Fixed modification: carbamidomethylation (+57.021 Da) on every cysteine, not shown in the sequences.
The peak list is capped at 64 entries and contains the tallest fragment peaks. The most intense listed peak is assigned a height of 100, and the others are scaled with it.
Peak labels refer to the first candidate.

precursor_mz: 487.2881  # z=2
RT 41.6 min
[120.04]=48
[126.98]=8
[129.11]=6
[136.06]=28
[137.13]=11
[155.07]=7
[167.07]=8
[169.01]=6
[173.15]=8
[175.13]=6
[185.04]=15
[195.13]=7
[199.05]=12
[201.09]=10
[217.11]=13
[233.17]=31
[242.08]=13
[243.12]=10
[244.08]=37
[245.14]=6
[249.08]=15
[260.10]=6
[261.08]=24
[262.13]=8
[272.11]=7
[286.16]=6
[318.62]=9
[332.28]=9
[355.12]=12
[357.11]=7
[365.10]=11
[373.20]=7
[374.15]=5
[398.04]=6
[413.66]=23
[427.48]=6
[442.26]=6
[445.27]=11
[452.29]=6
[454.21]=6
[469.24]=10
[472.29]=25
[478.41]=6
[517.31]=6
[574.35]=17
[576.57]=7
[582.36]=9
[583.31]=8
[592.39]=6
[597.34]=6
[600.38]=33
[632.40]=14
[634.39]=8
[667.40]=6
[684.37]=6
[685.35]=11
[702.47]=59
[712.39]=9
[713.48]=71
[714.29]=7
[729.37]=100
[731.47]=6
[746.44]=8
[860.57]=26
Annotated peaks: 185.04 [y1] | 272.11 [y2] | 373.20 [y3] | 472.29 [y4] | 600.38 [y5] | 713.48 [y6] | 860.57 [y7] | 261.08 [b2] | 702.47 [b6] | 167.07 [y1-H2O] | 454.21 [y4-H2O] | 582.36 [y5-H2O] | 684.37 [b6-H2O] | 685.35 [b6-NH3] | 233.17 [a2] | 478.41 [precursor-H2O++] | 120.04 [imm F] | 714.29 [y6 iso1]
First choice: IFLQVTSR[+10.0083]
Estimated confidence: near certain
Molecular formula: C38[13C]6H74N8[15N]4O12
Monoisotopic mass: 972.5632 Da
Precursor error: -1.6 ppm
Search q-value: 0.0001
Protein's organism: Homo sapiens
Order not shown by the fragments: none

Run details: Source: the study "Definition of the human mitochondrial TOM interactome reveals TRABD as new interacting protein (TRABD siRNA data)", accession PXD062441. Organism(s): Homo sapiens. Experimental condition: strain: HEK293 Flp-In T-REx; material: whole cell lysate; medium: SILAC DMEM high glucose with 10% dialyzed FBS; time: 72 h after siRNA transfection; silac mix: TRABD siRNA versus non-targeting siRNA. Protein cleavage by trypsin. Note that the data were acquired on Orbitrap Ascend with HCD fragmentation. Fragment tolerance: 0.5 m/z.